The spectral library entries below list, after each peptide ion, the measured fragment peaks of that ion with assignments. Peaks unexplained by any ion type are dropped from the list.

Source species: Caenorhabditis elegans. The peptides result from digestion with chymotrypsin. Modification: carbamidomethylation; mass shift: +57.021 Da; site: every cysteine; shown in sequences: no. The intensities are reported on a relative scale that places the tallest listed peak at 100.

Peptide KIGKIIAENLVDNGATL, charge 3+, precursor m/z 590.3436
```text
172.072 / 6 "internal NG"
185.129 / 6 "internal IA"
200.140 / 12 "internal NL-CO"
201.087 / 10 "internal AE"
213.160 / 5 "internal LV"
215.103 / 6 "internal VD"
215.139 / 19 "y2-H2O"
226.082 / 6 "internal EN-H2O"
228.135 / 12 "internal NL"
230.077 / 12 "internal DN"
230.114 / 5 "internal GAT"
233.150 / 100 "y2"
242.187 / 8 "b2"
244.093 / 8 "internal EN"
281.197 / 4 "b3-H2O"
286.177 / 11 "y3-H2O"
287.099 / 19 "internal DNG"
299.208 / 10 "b3"
315.130 / 16 "internal AEN"
327.203 / 8 "internal NLV"
329.146 / 4 "internal VDN"
339.166 / 5 "internal ENL-H2O"
343.198 / 9 "y4-H2O"
357.177 / 6 "internal ENL"
358.136 / 4 "internal DNGA"
386.168 / 6 "internal VDNG"
412.293 / 11 "internal IGKI"
427.304 / 11 "b4"
428.215 / 14 "internal IAEN"
512.393 / 4 "a5"
522.378 / 9 "b5-H2O"
540.388 / 12 "b5"
572.268 / 12 "y6-H2O"
625.477 / 6 "a6"
639.382 / 4 "b12-NH3^2+"
653.472 / 19 "b6"
671.337 / 15 "y7-H2O"
724.509 / 15 "b7"
784.426 / 4 "y8-H2O"
853.552 / 16 "b8"
949.580 / 3 "b9-H2O"
950.568 / 22 "b9-NH3"
967.594 / 50 "b9"
1052.684 / 22 "a10"
1062.668 / 5 "b10-H2O"
1063.649 / 4 "b10-NH3"
1080.678 / 50 "b10"
1151.753 / 7 "a11"
1179.745 / 22 "b11"
1294.775 / 37 "b12"
1408.818 / 4 "b13"
1447.824 / 6 "b14-H2O"
1465.839 / 45 "b14"
```
Estimated confidence: 99%